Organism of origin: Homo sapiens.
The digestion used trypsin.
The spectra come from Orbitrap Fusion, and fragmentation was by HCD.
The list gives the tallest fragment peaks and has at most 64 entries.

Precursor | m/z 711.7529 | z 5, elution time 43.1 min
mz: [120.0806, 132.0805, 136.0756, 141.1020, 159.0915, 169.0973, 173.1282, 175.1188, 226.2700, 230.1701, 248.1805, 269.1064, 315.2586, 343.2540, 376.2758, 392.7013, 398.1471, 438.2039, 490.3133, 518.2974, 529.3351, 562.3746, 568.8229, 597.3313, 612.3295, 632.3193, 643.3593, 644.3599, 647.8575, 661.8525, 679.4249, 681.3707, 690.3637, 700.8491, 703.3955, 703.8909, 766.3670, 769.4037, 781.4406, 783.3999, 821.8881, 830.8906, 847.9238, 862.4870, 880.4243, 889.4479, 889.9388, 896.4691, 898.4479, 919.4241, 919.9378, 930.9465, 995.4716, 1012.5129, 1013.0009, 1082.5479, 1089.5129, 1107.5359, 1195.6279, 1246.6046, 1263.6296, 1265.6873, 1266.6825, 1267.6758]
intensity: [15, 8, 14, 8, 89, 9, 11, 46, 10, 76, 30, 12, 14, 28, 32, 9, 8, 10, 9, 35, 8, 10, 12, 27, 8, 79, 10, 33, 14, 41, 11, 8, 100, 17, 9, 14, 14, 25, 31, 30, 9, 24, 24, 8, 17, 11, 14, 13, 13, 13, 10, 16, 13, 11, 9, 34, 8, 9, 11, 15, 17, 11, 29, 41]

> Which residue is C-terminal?
R, that is, arginine.

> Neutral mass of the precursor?
3553.728 Da = 5 × (m/z − 1.00728).

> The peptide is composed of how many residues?
Length: 26 residues.

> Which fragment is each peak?
y1	175.1188
y10	1263.6296
y10(2+)	632.3193
y11(2+)	700.8491
y12(2+)	766.3670
y13(2+)	830.8906
y14(2+)	880.4243
y15(2+)	930.9465
y16(2+)	995.4716
b5(2+)	518.2974
b6(2+)	568.8229
b7(2+)	597.3313
b8(2+)	661.8525
b9(2+)	690.3637
b10(2+)	783.3999
b11(2+)	847.9238
b12(2+)	898.4479
y10-NH3	1246.6046
y13-H2O(2+)	821.8881
b12-H2O(2+)	889.4479
b12-NH3(2+)	889.9388
internal PA-CO	141.1020
internal PA	169.0973
internal MH	269.1064
internal EMH	398.1471
imm F	120.0806
imm Y	136.0756
imm W	159.0915
whole tag	230.1701

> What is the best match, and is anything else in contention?
[TMT6plex]-K[TMT6plex]EFGDTGEGWETVEMHPAYTEEELRR (confidence 99%)

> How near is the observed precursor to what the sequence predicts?
We calculate m/z 711.7511, so the error is +2.6 ppm.